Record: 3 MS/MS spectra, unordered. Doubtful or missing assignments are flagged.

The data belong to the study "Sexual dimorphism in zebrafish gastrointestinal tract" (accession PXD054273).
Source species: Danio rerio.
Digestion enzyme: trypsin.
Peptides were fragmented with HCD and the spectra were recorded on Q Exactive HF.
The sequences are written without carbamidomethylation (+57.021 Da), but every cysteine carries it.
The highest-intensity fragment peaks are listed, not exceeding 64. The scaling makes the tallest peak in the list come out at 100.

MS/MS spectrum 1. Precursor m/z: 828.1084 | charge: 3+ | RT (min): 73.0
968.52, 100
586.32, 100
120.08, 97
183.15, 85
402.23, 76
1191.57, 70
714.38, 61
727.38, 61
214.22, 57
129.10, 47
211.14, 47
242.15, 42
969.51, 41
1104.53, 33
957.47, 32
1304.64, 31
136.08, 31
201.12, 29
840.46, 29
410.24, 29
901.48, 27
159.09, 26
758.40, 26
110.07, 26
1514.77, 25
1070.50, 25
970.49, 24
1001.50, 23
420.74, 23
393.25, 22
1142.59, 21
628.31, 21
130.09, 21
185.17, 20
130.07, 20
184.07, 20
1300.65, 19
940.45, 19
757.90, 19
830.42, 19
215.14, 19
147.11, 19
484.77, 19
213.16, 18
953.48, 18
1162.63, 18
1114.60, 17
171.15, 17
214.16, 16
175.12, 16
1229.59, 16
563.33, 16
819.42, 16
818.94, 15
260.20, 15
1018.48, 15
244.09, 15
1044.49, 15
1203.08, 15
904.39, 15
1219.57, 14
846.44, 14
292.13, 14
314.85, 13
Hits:
1) PLAQSMVLQPLLSFQDGAPSPGTK	0.99
Mods: none
Chemical formula: C111H180N28O34S
Theoretical neutral mass: 2481.2937 Da
Matched intensity: 62%
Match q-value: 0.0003
Species: Danio rerio
Annotation:
968.52, 100 (b9)
586.32, 100 (y6)
120.08, 97 (imm F)
183.15, 85 (a2)
402.23, 76 (y4)
1191.57, 70 (y12)
714.38, 61 (y8)
727.38, 61 (b7)
214.22, 57 (unknown)
129.10, 47 (y1-H2O)
211.14, 47 (b2)
242.15, 42 (internal LQ)
969.51, 41 (unknown)
1104.53, 33 (y11)
957.47, 32 (y10)
1304.64, 31 (y13)
136.08, 31 (unknown)
201.12, 29 (internal LS)
840.46, 29 (b8)
410.24, 29 (b4)
901.48, 27 (unknown)
159.09, 26 (unknown)
758.40, 26 (y15²⁺ M+1)
110.07, 26 (unknown)
1514.77, 25 (y15)
1070.50, 25 (unknown)
970.49, 24 (unknown)
1001.50, 23 (unknown)
420.74, 23 (unknown)
393.25, 22 (unknown)
1142.59, 21 (unknown)
628.31, 21 (b6)
130.09, 21 (y1-NH3)
185.17, 20 (internal VL-CO)
130.07, 20 (unknown)
184.07, 20 (unknown)
1300.65, 19 (unknown)
940.45, 19 (y10-NH3)
757.90, 19 (y15²⁺)
830.42, 19 (unknown)
215.14, 19 (unknown)
147.11, 19 (y1)
484.77, 19 (unknown)
213.16, 18 (internal VL)
953.48, 18 (unknown)
1162.63, 18 (unknown)
1114.60, 17 (unknown)
171.15, 17 (unknown)
214.16, 16 (internal LQ-CO)
175.12, 16 (unknown)
1229.59, 16 (unknown)
563.33, 16 (unknown)
819.42, 16 (unknown)
818.94, 15 (unknown)
260.20, 15 (unknown)
1018.48, 15 (unknown)
244.09, 15 (internal QD)
1044.49, 15 (unknown)
1203.08, 15 (unknown)
904.39, 15 (unknown)
1219.57, 14 (unknown)
846.44, 14 (unknown)
292.13, 14 (unknown)
314.85, 13 (unknown)

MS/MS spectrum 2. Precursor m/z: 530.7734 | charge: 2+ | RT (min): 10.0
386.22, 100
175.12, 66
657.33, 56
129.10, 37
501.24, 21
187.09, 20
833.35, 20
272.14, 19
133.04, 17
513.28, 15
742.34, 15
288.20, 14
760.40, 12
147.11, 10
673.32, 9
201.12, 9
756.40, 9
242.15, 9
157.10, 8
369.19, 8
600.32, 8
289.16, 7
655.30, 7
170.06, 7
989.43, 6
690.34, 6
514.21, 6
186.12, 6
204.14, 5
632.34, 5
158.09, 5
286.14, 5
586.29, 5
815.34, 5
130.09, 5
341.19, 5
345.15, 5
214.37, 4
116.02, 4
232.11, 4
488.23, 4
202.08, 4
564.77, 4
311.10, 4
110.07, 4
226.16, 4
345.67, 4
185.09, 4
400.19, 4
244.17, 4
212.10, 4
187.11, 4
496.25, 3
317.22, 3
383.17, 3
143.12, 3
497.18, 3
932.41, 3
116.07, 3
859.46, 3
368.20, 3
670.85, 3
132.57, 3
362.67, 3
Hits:
1) NSVQEVTQR	0.65
2) none of these	0.35
Annotation:
386.22, 100 (y3-H2O)
175.12, 66 (y1)
657.33, 56 (unknown)
129.10, 37 (unknown)
501.24, 21 (unknown)
187.09, 20 (unknown)
833.35, 20 (unknown)
272.14, 19 (unknown)
133.04, 17 (unknown)
513.28, 15 (unknown)
742.34, 15 (unknown)
288.20, 14 (unknown)
760.40, 12 (y6)
147.11, 10 (unknown)
673.32, 9 (unknown)
201.12, 9 (unknown)
756.40, 9 (unknown)
242.15, 9 (unknown)
157.10, 8 (unknown)
369.19, 8 (unknown)
600.32, 8 (unknown)
289.16, 7 (unknown)
655.30, 7 (unknown)
170.06, 7 (unknown)
989.43, 6 (unknown)
690.34, 6 (unknown)
514.21, 6 (unknown)
186.12, 6 (unknown)
204.14, 5 (unknown)
632.34, 5 (y5)
158.09, 5 (y1-NH3)
286.14, 5 (unknown)
586.29, 5 (unknown)
815.34, 5 (unknown)
130.09, 5 (unknown)
341.19, 5 (unknown)
345.15, 5 (unknown)
214.37, 4 (unknown)
116.02, 4 (unknown)
232.11, 4 (unknown)
488.23, 4 (unknown)
202.08, 4 (b2)
564.77, 4 (unknown)
311.10, 4 (unknown)
110.07, 4 (unknown)
226.16, 4 (unknown)
345.67, 4 (unknown)
185.09, 4 (unknown)
400.19, 4 (unknown)
244.17, 4 (unknown)
212.10, 4 (unknown)
187.11, 4 (unknown)
496.25, 3 (unknown)
317.22, 3 (unknown)
383.17, 3 (unknown)
143.12, 3 (unknown)
497.18, 3 (unknown)
932.41, 3 (unknown)
116.07, 3 (unknown)
859.46, 3 (y7)
368.20, 3 (unknown)
670.85, 3 (unknown)
132.57, 3 (unknown)
362.67, 3 (unknown)

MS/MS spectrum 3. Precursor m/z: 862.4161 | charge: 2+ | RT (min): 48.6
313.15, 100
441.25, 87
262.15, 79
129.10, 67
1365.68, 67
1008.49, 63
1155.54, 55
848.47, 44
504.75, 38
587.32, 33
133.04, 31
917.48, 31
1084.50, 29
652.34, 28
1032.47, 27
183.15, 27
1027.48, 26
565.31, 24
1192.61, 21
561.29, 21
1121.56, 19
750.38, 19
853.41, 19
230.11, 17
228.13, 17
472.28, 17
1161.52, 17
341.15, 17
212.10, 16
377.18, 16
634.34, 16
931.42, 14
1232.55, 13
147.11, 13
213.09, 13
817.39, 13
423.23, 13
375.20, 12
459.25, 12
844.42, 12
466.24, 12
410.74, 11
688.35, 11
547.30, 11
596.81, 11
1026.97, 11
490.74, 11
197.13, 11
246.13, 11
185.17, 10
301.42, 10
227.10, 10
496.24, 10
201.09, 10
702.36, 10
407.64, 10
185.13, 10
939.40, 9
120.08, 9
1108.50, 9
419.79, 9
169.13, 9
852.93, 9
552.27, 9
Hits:
1) QTEPIAGNYYPIN[Deamidated]SR	0.99
Mods: deamidation on N13
Chemical formula: C76H114N20O26
Theoretical neutral mass: 1722.8213 Da
Matched intensity: 29%
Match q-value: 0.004
Species: Danio rerio
Annotation:
313.15, 100 (unknown)
441.25, 87 (unknown)
262.15, 79 (y2)
129.10, 67 (unknown)
1365.68, 67 (y12)
1008.49, 63 (unknown)
1155.54, 55 (y10)
848.47, 44 (unknown)
504.75, 38 (unknown)
587.32, 33 (y5)
133.04, 31 (unknown)
917.48, 31 (unknown)
1084.50, 29 (y9)
652.34, 28 (unknown)
1032.47, 27 (unknown)
183.15, 27 (unknown)
1027.48, 26 (y8)
565.31, 24 (unknown)
1192.61, 21 (unknown)
561.29, 21 (unknown)
1121.56, 19 (unknown)
750.38, 19 (y6)
853.41, 19 (p-H2O²⁺)
230.11, 17 (b2)
228.13, 17 (unknown)
472.28, 17 (unknown)
1161.52, 17 (unknown)
341.15, 17 (b3-H2O)
212.10, 16 (b2-H2O)
377.18, 16 (y3)
634.34, 16 (unknown)
931.42, 14 (unknown)
1232.55, 13 (unknown)
147.11, 13 (unknown)
213.09, 13 (b2-NH3)
817.39, 13 (unknown)
423.23, 13 (unknown)
375.20, 12 (unknown)
459.25, 12 (unknown)
844.42, 12 (unknown)
466.24, 12 (unknown)
410.74, 11 (unknown)
688.35, 11 (unknown)
547.30, 11 (unknown)
596.81, 11 (unknown)
1026.97, 11 (unknown)
490.74, 11 (unknown)
197.13, 11 (unknown)
246.13, 11 (unknown)
185.17, 10 (unknown)
301.42, 10 (unknown)
227.10, 10 (unknown)
496.24, 10 (unknown)
201.09, 10 (unknown)
702.36, 10 (unknown)
407.64, 10 (unknown)
185.13, 10 (unknown)
939.40, 9 (unknown)
120.08, 9 (unknown)
1108.50, 9 (unknown)
419.79, 9 (unknown)
169.13, 9 (unknown)
852.93, 9 (unknown)
552.27, 9 (b5-NH3)